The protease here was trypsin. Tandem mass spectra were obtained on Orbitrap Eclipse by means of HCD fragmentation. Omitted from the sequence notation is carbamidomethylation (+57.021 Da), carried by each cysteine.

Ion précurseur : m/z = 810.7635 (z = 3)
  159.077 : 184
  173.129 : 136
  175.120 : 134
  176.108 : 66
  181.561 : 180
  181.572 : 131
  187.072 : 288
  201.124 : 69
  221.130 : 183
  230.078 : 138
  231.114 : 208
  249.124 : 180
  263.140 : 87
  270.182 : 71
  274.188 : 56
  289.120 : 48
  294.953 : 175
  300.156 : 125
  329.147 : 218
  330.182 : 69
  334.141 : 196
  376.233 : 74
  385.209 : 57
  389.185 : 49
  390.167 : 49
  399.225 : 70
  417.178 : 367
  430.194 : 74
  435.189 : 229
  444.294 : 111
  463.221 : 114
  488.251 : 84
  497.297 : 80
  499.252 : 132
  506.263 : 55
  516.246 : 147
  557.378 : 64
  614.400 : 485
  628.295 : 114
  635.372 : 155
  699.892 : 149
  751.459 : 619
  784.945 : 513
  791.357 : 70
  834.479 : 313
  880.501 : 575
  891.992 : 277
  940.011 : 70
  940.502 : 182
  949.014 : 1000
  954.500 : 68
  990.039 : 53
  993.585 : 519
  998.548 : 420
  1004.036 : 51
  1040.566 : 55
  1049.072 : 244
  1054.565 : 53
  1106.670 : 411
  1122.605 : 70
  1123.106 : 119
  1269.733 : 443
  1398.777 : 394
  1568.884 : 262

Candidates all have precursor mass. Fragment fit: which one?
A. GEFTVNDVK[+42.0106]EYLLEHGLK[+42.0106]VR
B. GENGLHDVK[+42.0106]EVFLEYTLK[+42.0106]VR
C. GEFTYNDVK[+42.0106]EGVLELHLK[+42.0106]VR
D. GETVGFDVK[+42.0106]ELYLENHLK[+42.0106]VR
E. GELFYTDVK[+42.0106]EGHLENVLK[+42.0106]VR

Selected: A, GEFTVNDVK[+42.0106]EYLLEHGLK[+42.0106]VR. Tally of matched b and y ions: 26 for A, 6 for B, 10 for C, 7 for D and 7 for E.

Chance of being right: 90%
Annotated peaks: a2 159.077, internal-TV-28 173.129, y1 175.120, b2 187.072, internal-TV 201.124, internal-FT-28 221.130, internal-ND 230.078, internal-FT-18 231.114, internal-FT 249.124, internal-VK[+42.0106] 270.182, y2 274.188, internal-K[+42.0106]E 300.156, internal-VND 329.147, b3 334.141, y6^2+ 376.233, internal-DVK[+42.0106] 385.209, internal-VK[+42.0106]E 399.225, b4-18 417.178, internal-TVND 430.194, b4 435.189, y3 444.294, internal-K[+42.0106]EY 463.221, y8^2+ 497.297, internal-NDVK[+42.0106] 499.252, b5-18 516.246, y4 557.378, y5 614.400, y10^2+ 635.372, y11^2+ 699.892, y6 751.459, y12^2+ 784.945, y13^2+ 834.479, y7 880.501, y14^2+ 891.992, y15-18^2+ 940.011, y15-17^2+ 940.502, y15^2+ 949.014, y16-17^2+ 990.039, y8 993.585, y16^2+ 998.548, y17-17^2+ 1040.566, y17^2+ 1049.072, y9 1106.670, y18^2+ 1122.605, y18^2+ isotope 1123.106, y10 1269.733, y11 1398.777, y12 1568.884